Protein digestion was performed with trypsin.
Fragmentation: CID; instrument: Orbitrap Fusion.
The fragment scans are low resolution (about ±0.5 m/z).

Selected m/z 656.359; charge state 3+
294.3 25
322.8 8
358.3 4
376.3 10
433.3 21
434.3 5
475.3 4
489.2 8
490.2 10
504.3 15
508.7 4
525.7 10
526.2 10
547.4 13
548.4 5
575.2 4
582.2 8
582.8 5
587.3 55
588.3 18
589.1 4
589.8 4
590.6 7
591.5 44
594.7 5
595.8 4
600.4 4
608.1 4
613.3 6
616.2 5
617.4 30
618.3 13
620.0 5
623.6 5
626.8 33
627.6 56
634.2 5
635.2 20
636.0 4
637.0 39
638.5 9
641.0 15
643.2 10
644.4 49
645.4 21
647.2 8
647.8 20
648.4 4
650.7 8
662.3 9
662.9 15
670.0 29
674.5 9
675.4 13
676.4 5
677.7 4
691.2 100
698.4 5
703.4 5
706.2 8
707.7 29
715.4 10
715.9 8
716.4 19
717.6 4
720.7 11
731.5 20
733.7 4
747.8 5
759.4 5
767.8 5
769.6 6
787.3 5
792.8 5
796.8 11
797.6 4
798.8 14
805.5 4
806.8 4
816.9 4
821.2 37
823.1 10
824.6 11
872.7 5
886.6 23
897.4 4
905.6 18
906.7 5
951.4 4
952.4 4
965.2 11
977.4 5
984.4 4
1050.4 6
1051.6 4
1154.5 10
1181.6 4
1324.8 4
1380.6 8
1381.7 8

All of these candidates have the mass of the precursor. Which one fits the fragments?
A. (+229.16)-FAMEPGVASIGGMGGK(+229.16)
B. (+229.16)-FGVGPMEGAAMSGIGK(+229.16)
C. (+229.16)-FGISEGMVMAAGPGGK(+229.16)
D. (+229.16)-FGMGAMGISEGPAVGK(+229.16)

C ((+229.16)-FGISEGMVMAAGPGGK(+229.16)). Ion matches (b and y): 5 for A, 9 for B, 17 for C and 6 for D.

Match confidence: confident
Explained peaks:
ion	m/z
b12(2+)	691.2
y4	587.3
y5	644.4
b9(2+)	591.5
b10(2+)	626.8
y4(2+)	294.3
y2	433.3
y5 iso1	645.4
y4 iso1	588.3
b3	547.4
b15(2+)	796.8
y1	376.3
y6	715.4
y3	490.2
b8(2+)	526.2
b11(2+)	662.3
y5(2+)	322.8
b12 iso1	1381.7
b12	1380.6
b8	1050.4
y6-NH3	698.4
b3 iso1	548.4
y9(2+)	508.7
b7	951.4
b8 iso1	1051.6
b9	1181.6